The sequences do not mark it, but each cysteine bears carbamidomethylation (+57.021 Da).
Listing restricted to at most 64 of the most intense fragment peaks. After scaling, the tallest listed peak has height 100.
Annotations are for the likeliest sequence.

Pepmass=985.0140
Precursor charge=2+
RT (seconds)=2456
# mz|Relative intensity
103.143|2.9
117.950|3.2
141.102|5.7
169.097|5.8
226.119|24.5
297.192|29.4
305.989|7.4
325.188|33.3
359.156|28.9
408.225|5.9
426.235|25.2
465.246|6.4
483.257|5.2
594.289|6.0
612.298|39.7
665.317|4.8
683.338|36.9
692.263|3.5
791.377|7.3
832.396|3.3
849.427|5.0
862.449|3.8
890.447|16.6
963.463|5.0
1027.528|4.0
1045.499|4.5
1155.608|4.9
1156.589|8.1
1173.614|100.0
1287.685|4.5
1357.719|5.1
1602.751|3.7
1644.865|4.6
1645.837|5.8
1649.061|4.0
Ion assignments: {"849.427": "y8", "1173.614": "y11 +PIN", "169.097": "b2 +[+26.0157]-AA", "226.119": "b3 +G", "325.188": "b4 +V", "426.235": "b5 +T", "483.257": "b6 +G", "612.298": "b7 +E", "683.338": "b8 +A", "1155.608": "y11-18", "1156.589": "y11-17", "408.225": "b5-18", "465.246": "b6-18", "594.289": "b7-18", "141.102": "a2", "297.192": "a4", "359.156": "TGEA internal"}
Peptide matches:
- [+26.0157]-AAGVTGEAIPINGGTNHVHK, 0.90
Modified residues: an acetaldehyde adduct on the N-terminus
Calculated monoisotopic mass: 1968.0177 Da
Error: -2.2 ppm
Source protein: YmaF family (CD630_36200, Q181M3)
Residues: 44-63
Precursor neutral mass: 1968.013 Da

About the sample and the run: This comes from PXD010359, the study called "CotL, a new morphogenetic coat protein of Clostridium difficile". In terms of species, the sample is from Clostridioides difficile 630. Recorded for this sample: strain: 630; material: spores; extract: total spore proteins, urea 8 M. The protease used was trypsin. The spectra come from Q Exactive HF, and fragmentation was by HCD.